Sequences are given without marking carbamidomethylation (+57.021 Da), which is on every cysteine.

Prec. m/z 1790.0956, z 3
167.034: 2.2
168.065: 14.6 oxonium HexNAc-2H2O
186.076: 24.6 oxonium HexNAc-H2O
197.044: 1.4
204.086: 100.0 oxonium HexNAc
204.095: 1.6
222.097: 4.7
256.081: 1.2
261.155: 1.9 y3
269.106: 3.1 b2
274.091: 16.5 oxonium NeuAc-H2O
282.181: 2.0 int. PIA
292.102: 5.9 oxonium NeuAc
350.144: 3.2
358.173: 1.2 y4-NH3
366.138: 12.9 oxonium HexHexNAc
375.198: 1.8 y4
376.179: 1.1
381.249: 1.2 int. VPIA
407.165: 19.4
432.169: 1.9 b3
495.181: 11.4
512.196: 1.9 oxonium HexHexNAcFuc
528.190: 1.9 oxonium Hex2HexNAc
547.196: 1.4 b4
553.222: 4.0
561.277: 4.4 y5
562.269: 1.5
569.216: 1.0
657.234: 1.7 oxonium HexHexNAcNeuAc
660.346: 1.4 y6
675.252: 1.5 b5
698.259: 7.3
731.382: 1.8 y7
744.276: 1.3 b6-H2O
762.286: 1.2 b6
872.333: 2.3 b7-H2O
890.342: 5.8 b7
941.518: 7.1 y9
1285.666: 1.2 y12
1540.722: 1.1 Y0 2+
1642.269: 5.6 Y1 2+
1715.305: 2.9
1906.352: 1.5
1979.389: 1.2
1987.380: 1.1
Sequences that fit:
* MHYDQSQPPYYNVTAMNVPIAVWNGGK plus an N-glycan near 2288 Da; its composition is open | 90%
Measured neutral mass: 5367.265 Da

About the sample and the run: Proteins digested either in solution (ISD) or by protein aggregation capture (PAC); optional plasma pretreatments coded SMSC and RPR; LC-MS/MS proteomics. Digestion of the proteins employed trypsin. Fragmentation method: HCD.